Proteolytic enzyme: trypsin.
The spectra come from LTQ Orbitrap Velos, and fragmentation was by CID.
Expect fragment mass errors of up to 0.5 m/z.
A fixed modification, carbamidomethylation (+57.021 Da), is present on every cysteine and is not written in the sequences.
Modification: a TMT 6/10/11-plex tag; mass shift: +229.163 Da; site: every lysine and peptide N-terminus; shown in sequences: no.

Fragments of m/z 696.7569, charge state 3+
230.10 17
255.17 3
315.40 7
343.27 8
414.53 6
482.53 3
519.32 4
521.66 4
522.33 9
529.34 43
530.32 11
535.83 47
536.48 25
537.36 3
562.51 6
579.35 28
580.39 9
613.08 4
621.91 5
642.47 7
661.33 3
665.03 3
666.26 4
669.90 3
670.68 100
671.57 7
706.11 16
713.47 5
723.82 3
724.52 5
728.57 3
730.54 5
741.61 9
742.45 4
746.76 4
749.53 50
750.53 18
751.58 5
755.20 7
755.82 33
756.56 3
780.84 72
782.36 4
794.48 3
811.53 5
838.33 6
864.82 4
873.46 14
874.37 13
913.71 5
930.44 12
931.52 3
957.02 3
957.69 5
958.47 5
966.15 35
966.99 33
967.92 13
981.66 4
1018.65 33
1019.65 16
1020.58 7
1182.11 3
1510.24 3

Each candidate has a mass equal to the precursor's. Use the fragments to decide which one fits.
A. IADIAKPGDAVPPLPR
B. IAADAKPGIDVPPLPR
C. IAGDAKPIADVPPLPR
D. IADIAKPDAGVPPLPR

Option A.

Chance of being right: 99%
Peak labels: y(5) = 579.35 | y(7) = 749.53 | y(10) = 1018.65 | y(13) 2+ = 780.84 | y(15) 2+ = 873.46 | b(1) = 343.27 | b(3) = 529.34 | b(4) = 642.47 | b(5) = 713.47 | b(6) 2+ = 535.83 | b(8) 2+ = 613.08 | b(9) 2+ = 670.68 | b(10) 2+ = 706.11 | b(11) 2+ = 755.82 | b(15) 2+ = 957.69 | y(2)-NH3 = 255.17 | b(3) M+1 = 530.32 | y(5) M+1 = 580.39 | y(7) M+1 = 750.53 | y(10) M+1 = 1019.65